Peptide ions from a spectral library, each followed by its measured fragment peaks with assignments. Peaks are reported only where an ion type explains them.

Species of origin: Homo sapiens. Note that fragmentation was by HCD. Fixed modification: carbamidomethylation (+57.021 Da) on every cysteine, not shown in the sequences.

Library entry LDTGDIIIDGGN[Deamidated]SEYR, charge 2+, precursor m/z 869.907
136.076 53 immonium Y
159.076 8 TG internal
175.119 34 y1+
199.180 10 II-CO internal
201.123 23 a2+
217.082 10 DT internal
227.176 10 II internal
229.118 29 b2+
256.091 10 DTG-H2O internal
274.102 43 DTG internal
286.140 8 GDI internal
332.108 6 N[Deamidated]SE internal
338.181 35 y2+
342.203 7 DII internal
359.191 18 a4+
387.188 22 b4+
389.133 17 DTGD internal
484.204 29 b5-H2O+
502.212 37 b5+
554.256 100 y4+
587.302 10 a6+
597.284 10 b6-H2O+
615.296 26 b6+
726.300 7 y6+
783.328 83 y7+
898.357 57 y8+
1011.437 78 y9+
1124.525 54 y10+
1237.605 10 y11+
Confidence: secure, 98%

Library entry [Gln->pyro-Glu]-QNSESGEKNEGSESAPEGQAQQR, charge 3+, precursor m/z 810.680
175.119 4 y1+
199.071 13 SE-H2O internal
199.108 11 PE-CO internal
217.082 3 SE internal
226.082 3 b2+
227.102 6 PE internal
295.103 2 b3-H2O+
303.177 2 y2+
412.182 4 PEGQ internal
424.145 5 b4-H2O+
431.241 4 y3+
442.156 5 b4+
457.227 12 y8++
502.272 10 y4+
687.351 27 y6+
816.401 19 y7+
913.450 100 y8+
957.391 5 b9+
984.491 5 y9+
Confidence: secure, 99%

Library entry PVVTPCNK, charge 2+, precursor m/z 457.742
129.102 85 y1-H2O+
130.086 18 y1-NH3+
133.043 4 immonium C(cam)
147.113 24 y1+
169.133 100 a2+
197.128 52 b2+
258.088 9 PC internal
261.155 13 y2+
296.198 7 b3+
397.243 5 b4+
421.188 8 y3+
501.217 5 y4-NH3+
518.239 59 y4+
619.287 18 y5+
700.345 6 y6-H2O+
718.354 23 y6+
817.424 11 y7+
Confidence: secure, 99%

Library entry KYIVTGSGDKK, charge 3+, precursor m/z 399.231
129.103 84 y1-H2O+
129.595 21 y2-NH3++
130.087 7 y1-NH3+
136.077 18 immonium Y
138.109 13 y2++
147.114 10 y1+
185.166 14 IV-CO internal
213.162 7 IV internal
244.130 8 DK internal
249.162 33 YI-CO internal
257.200 7 y2-H2O+
267.650 19 y5++
275.141 16 b2-NH3+
275.210 52 y2+
277.156 20 YI internal
292.168 11 b2+
294.183 19 b5-H2O++
296.161 17 y6++
317.112 9 GSGD internal
337.680 8 y7-H2O++
346.684 14 y7++
387.246 19 b3-H2O+
388.227 16 b3-NH3+
393.556 9 parent-NH3+++
393.891 9 parent-NH3+++ isotope
405.253 65 b3+
447.260 34 y4+
476.327 13 a4+
486.311 8 b4-H2O+
487.295 15 b4-NH3+
504.323 73 b4+
534.294 49 y5+
573.305 14 y6-H2O+
587.362 9 b5-H2O+
591.315 100 y6+
662.391 9 b6+
674.353 13 y7-H2O+
692.362 64 y7+
791.432 27 y8+
921.482 7 b9+
Confidence: secure, 99%